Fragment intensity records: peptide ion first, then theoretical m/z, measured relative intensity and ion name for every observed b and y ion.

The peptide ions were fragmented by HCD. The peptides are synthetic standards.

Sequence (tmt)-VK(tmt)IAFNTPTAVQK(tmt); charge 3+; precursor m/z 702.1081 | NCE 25
252.671 1 y2^2
302.205 1 y3^2
329.239 2 b1
343.752 2 b2^2
376.276 10 y1
400.294 5 b3^2
435.812 13 b4^2
436.774 41 y6^2
487.298 7 y7^2
504.334 25 y2
509.347 12 b5^2
566.368 32 b6^2
603.403 21 y3
616.892 100 b7^2
674.440 12 y4
715.942 19 b9^2
751.461 24 b10^2
775.488 10 y5
800.995 23 b11^2
865.024 5 b12^2
870.618 3 b4
872.540 58 y6
888.543 4 y12^2
973.588 13 y7
1017.686 4 b5
1087.631 6 y8
1131.729 6 b6
1232.777 15 b7
1234.699 4 y9

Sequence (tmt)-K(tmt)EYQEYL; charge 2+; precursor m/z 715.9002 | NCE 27
132.102 2 y1
295.165 8 y2
504.300 27 b4^2
568.821 100 b5^2
587.428 4 b1
650.353 71 b6^2
1007.593 3 b4
1136.635 5 b5

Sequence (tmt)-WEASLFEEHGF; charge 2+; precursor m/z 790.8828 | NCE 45
166.086 5 y1
223.108 3 y2
360.167 18 y3
416.250 33 b1
545.292 60 b2
616.329 50 b3
703.361 100 b4
816.445 45 b5
963.514 17 b6
1092.556 7 b7
1221.599 1 b8

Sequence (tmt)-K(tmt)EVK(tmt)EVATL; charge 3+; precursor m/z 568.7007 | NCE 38
132.102 33 y1
233.150 83 y2
294.218 23 b1^2
358.739 70 b2^2
408.273 17 b3^2
586.902 23 b4^2
651.423 100 b5^2
700.958 97 b6^2
736.476 87 b7^2
787.000 20 b8^2
815.539 10 b3
889.556 20 y6
988.624 10 y7
1117.667 13 y8

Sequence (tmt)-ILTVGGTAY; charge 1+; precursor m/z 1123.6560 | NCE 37
182.081 1 y1
253.118 2 y2
343.254 89 b1
456.338 81 b2
557.386 100 b3
656.454 20 b4
713.476 22 b5
770.497 20 b6
871.545 13 b7
942.582 3 b8

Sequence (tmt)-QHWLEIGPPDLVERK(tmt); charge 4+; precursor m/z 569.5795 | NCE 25
341.187 46 b3^2
376.276 7 y1
394.906 11 y8^3
397.729 36 b4^2
437.290 18 y5^2
462.250 79 b5^2
495.288 36 b2
518.792 21 b6^2
543.329 11 y7^2
547.303 25 b7^2
591.856 57 y8^2
620.367 100 y9^2
676.909 54 y10^2
681.367 7 b3
701.869 7 b10^2
741.430 75 y11^2
794.451 4 b4
797.972 32 y12^2
923.494 7 b5
1093.599 4 b7

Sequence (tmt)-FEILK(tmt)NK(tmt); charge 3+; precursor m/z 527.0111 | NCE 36
376.276 35 y1
377.239 39 b1
424.292 27 y3^2
480.834 50 y4^2
490.319 60 y2
506.281 81 b2
537.376 90 y5^2
545.357 33 b5^2
601.897 100 y6^2
619.365 46 b3
732.449 28 b4
847.577 19 y3
960.661 13 y4
1073.745 4 y5

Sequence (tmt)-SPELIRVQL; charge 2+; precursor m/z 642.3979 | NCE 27
317.202 100 b1
463.287 17 b6^2
543.298 17 b3
576.851 33 b8^2
967.594 33 y8

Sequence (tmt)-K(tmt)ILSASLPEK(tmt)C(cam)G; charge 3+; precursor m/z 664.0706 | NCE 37
236.070 6 y2
294.218 20 b1^2
350.760 29 b2^2
407.302 36 b3^2
410.215 23 y5^2
450.818 50 b4^2
486.336 56 b5^2
529.852 96 b6^2
586.394 20 b7^2
587.428 17 b1
593.328 32 y3
699.442 3 b9^2
700.512 8 b2
722.370 18 y4
813.596 6 b3
819.423 100 y5
900.628 8 b4
932.507 7 y6
971.665 10 b5
1019.539 8 y7
1058.697 16 b6
1090.576 4 y8
1171.781 6 b7
1177.608 6 y9
1290.693 2 y10
1403.777 1 y11

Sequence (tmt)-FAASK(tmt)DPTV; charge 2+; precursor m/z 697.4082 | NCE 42
219.134 2 y2
316.187 5 y3
377.239 31 b1
431.214 1 y4
448.276 28 b2
482.305 8 b5^2
519.313 20 b3
539.818 100 b6^2
588.345 3 b7^2
606.345 11 b4
638.869 2 b8^2
788.472 5 y5
875.504 5 y6
946.541 4 y7
1017.578 6 y8
1078.630 2 b6

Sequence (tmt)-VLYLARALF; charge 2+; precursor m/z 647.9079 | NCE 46
166.086 7 y1
279.170 4 y2
329.239 46 b1
442.323 64 b2
473.308 11 b6^2
506.309 8 y4
565.368 2 b8^2
605.386 100 b3
718.470 49 b4
789.507 23 b5
853.493 10 y7
945.608 3 b6
966.577 15 y8